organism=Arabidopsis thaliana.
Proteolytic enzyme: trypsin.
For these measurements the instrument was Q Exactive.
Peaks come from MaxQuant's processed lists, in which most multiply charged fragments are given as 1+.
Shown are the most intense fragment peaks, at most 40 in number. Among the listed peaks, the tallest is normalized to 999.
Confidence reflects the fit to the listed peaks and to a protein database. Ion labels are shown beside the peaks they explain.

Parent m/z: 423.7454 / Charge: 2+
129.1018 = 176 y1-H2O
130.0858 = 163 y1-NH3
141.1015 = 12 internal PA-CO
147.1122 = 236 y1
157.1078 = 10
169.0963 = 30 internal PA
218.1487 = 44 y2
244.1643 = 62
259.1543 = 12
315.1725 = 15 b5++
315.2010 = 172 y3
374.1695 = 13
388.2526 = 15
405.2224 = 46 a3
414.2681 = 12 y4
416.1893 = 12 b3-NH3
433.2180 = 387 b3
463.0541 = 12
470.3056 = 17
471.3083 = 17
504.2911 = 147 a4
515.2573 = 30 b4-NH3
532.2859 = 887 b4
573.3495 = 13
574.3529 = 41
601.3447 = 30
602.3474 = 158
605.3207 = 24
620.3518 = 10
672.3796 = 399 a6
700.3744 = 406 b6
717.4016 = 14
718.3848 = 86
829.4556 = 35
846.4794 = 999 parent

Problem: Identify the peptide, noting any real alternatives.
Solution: RFEVPAK
Posterior probability: 95%
Other possibilities: none found

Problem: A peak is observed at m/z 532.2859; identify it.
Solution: The peak at m/z 532.2859 is the ion b4, which here means the first 4 residues (RFEV), charge 1+.

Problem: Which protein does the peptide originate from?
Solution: 1,4-alpha-glucan-branching enzyme 3, chloroplastic/amyloplastic (SBE3, D2WL32), residues 231 to 237 (shared; other genes: 3).

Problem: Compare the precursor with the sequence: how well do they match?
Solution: Theory gives m/z 423.7452; the error is then +0.4 ppm.